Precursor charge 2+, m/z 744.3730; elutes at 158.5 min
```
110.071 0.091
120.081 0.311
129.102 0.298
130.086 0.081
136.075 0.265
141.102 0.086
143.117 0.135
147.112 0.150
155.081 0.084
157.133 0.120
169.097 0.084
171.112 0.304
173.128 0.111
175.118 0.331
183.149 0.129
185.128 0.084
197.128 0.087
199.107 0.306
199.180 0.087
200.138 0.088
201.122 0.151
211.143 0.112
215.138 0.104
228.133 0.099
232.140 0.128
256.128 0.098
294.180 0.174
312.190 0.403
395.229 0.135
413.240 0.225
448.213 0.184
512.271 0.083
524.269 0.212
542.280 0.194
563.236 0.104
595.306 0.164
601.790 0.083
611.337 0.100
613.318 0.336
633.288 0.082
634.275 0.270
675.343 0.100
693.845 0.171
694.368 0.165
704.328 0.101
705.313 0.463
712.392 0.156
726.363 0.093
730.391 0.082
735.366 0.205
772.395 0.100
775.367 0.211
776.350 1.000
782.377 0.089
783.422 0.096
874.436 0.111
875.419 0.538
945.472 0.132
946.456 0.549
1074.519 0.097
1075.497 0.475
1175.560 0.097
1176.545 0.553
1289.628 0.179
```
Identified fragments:
a(2): 171.11
y(1): 175.12
internal PL-CO: 183.15
internal LT-H2O: 197.13
b(2): 199.11
internal PL: 211.14
internal LT: 215.14
y(2): 232.14
b(3)-H2O: 294.18
b(3): 312.19
b(4)-H2O: 395.23
b(4): 413.24
y(4): 448.21
internal PLTEA: 512.27
b(5)-H2O: 524.27
b(5): 542.28
y(5): 563.24
b(6)-H2O: 595.31
internal PLTEAV: 611.34
b(6): 613.32
y(6): 634.28
y(14)++: 693.85
b(7)-H2O: 694.37
y(7): 705.31
b(7): 712.39
prec-H2O++: 735.37
y(8): 776.35
b(8): 783.42
y(9): 875.42
y(10): 946.46
y(11): 1075.50
y(12): 1176.55
y(13): 1289.63
ID: TPLTEAVAAADSQ(deam)GR
Confidence in the match: near certain
Modifications: deamidation on Q13; Molecular formula: C61H102N18O25; Error: +3.4 ppm; Bond coverage: 13 of 14; Neutral mass: 1486.731 Da

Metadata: Enzymatic digestion was performed using trypsin. The measurements used Q Exactive as the mass spectrometer and HCD for fragmentation.